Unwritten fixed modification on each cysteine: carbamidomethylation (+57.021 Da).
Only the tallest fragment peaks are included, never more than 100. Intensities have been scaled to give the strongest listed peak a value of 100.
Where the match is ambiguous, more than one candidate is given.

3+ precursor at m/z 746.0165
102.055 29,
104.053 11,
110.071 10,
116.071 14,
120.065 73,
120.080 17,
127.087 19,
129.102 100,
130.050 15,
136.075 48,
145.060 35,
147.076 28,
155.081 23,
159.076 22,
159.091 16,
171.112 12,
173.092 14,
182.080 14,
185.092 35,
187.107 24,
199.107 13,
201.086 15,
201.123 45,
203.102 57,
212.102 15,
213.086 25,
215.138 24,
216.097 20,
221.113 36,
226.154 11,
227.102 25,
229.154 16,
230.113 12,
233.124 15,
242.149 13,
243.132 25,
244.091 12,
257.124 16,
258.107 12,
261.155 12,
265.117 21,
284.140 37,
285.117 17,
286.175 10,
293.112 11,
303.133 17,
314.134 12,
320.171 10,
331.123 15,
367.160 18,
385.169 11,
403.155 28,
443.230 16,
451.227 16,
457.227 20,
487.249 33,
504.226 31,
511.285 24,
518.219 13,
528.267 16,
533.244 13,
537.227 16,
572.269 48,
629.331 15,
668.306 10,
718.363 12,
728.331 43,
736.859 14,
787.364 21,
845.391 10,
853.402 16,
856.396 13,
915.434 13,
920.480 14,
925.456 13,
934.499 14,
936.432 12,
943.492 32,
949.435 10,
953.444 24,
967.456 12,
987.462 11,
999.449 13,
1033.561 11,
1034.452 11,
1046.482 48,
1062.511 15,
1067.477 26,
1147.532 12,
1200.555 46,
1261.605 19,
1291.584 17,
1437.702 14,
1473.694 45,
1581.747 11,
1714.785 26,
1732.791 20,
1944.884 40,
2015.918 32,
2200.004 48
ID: SGGTSQDIKGSESSKPWPDATT (probable, 90%)
Molecular formula: C93H146N26O38; Theoretical neutral mass: 2235.0291 Da; Intensity explained: 34%; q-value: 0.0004; Species: Mus musculus; Measured neutral mass: 2235.028 Da
Peak labels:
mz,ion
120.065,y1
221.113,y2
504.226,y5
787.364,y7
967.456,y18^2+
1046.482,y20^2+
145.060,b2
303.133,b4
518.219,b6
1147.532,b12
1732.791,b17
915.434,b18^2+
1944.884,b19
2015.918,b20
102.055,y1-18
203.102,y2-18
1200.555,y11-18
1473.694,y14-17
736.859,y14-18^2+
285.117,b4-18
457.227,b10-18^2+
1714.785,b17-18
999.449,b20-18^2+
216.097,internal GGT
331.123,internal SQD
385.169,internal PDAT
668.306,internal PWPDAT
159.091,imm(W)

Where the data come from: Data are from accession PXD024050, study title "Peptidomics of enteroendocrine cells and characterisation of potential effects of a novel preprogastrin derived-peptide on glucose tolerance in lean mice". The sample was sourced from Mus musculus. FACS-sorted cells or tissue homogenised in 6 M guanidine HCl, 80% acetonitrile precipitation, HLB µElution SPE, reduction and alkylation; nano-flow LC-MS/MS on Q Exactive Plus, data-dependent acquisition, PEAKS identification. Digestion: none; peptides measured without protease treatment.